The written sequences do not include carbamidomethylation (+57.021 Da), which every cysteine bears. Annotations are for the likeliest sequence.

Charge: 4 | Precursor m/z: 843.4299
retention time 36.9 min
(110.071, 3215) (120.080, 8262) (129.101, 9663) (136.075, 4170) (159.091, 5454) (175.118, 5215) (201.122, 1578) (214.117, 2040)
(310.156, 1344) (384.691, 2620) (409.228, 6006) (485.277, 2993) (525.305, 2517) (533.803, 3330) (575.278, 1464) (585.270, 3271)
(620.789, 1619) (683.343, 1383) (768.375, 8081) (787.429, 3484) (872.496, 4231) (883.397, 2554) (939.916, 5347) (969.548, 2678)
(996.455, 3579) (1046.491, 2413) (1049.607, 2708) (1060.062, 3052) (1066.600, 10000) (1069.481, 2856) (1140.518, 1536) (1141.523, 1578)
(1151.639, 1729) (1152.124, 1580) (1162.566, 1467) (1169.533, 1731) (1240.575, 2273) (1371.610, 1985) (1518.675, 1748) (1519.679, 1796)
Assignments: 175.118 (y1+), 872.496 (y8+), 969.548 (y9+), 485.277 (y9++), 1066.600 (y10+), 533.803 (y10++), 683.343 (b6+), 1169.533 (b10+), 585.270 (b10++), 1240.575 (b11+), 620.789 (b11++), 1371.610 (b12+), 1518.675 (b13+), 201.122 (internal LS), 575.278 (internal PEGYK), 120.080 (immonium F), 136.075 (immonium Y), 1519.679 (b13+ isotope)
Interpretation: NRPLSDEELDAMFPEGYKVLPPPAGYVPIR, very likely
Mods: none
Monoisotopic mass: 3369.7067 Da
Intensity explained: 44%
Bonds covered: 9 of 29
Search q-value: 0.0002
Neutral mass: 3369.690 Da
Residues the ladder does not order: N1-D6, E7-D10, P14-L20, P23-I29

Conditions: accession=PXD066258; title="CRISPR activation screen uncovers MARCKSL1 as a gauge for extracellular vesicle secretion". Organism(s): Homo sapiens. Cleaved with trypsin. For these spectra the fragmentation method was HCD.